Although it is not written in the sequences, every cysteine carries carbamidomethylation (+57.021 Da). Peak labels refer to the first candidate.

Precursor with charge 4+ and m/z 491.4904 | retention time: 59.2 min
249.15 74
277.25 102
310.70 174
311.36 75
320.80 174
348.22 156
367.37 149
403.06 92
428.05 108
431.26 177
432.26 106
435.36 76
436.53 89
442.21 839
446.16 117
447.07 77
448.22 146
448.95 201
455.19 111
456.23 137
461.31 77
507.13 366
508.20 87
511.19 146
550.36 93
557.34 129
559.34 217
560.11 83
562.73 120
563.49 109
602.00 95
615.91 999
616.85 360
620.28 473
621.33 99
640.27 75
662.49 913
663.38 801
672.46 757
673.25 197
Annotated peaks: 507.13 y4, 620.28 y5 +L, 310.70 y5++, 367.37 y6++ +L, 662.49 y12++, 277.25 b2 +LY, 348.22 b3 +A, 511.19 b4 +Y, 640.27 b5 +E, 559.34 b10++, 615.91 b11++ +L, 672.46 b12++ +L, 550.36 b10-H2O++, 249.15 a2, 508.20 y4 isotope, 621.33 y5 isotope
Top hit: LYAYEPADTALLLDNMK with a sodium ion in place of a proton (+21.982 Da) (unlocalised) [40%]
Observed mass: 1961.932 Da

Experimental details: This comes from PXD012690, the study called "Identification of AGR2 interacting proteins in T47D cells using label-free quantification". Sample species: Homo sapiens. The sample: strain: T47D; material: cell lysate pull-down eluate; medium: DMEM high glucose with 10% fetal bovine serum. Enzyme used for proteolysis: trypsin. How were the spectra acquired? On LTQ Orbitrap Velos, using CID. The fragment scans are low resolution (about ±0.5 m/z).